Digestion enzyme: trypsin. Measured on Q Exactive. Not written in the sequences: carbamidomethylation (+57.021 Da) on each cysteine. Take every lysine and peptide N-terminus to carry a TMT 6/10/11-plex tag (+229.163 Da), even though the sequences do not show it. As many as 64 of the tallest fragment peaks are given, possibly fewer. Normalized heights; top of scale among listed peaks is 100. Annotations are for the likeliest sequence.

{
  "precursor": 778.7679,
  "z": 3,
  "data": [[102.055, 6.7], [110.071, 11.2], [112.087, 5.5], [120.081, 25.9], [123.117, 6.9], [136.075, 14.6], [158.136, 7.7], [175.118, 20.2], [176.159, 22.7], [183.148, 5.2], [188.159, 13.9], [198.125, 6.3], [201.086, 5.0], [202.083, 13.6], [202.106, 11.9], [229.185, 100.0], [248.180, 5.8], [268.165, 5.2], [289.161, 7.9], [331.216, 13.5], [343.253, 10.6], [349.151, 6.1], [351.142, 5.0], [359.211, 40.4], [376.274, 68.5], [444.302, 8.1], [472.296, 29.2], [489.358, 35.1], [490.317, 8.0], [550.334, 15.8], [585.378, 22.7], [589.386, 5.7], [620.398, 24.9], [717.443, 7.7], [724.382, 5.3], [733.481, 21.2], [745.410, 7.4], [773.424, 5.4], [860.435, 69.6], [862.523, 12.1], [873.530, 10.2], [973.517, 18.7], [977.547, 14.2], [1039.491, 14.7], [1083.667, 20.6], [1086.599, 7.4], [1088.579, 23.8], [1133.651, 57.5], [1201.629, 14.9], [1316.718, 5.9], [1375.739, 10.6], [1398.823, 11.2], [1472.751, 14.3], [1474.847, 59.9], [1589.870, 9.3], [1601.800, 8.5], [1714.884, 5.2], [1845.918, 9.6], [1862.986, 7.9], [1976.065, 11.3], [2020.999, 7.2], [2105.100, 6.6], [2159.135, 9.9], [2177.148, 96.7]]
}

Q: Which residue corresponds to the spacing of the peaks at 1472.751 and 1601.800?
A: Observed difference: 129.049. Matching residue: glutamate (E). Residue mass: 129.043.

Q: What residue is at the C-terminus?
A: K, that is, lysine.

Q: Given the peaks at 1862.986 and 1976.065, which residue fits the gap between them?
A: Gap of 113.079 observed, consistent with residue mass 113.084 for leucine or isoleucine (L/I).

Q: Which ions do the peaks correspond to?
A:
* 376.274 = y1 +K
* 489.358 = y2 +I
* 620.398 = y3 +M
* 733.481 = y4 +L
* 862.523 = y5 +E
* 977.547 = y6 +D
* 1133.651 = y7 +R
* 1474.847 = y10 +ILD
* 1589.870 = y11 +D
* 1862.986 = y13 +LC
* 1976.065 = y14 +L
* 359.211 = b1 +E
* 472.296 = b2 +L
* 585.378 = b3 +L
* 745.410 = b4 +C
* 860.435 = b5 +D
* 973.517 = b6 +I
* 1086.599 = b7 +L
* 1201.629 = b8 +D
* 1472.751 = b10 +RD
* 1601.800 = b11 +E
* 1714.884 = b12 +L
* 1845.918 = b13 +M
* 331.216 = a1
* 444.302 = a2
* 102.055 = imm. E
* 112.087 = imm. R-NH3

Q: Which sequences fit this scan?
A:
- ELLCDILDRDELMIK: high

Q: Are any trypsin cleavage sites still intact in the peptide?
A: 1: after R9.

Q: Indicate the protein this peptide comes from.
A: BTB domain-containing protein (NEMVEDRAFT_v1g210207, A7SCN2), residues 175 to 189.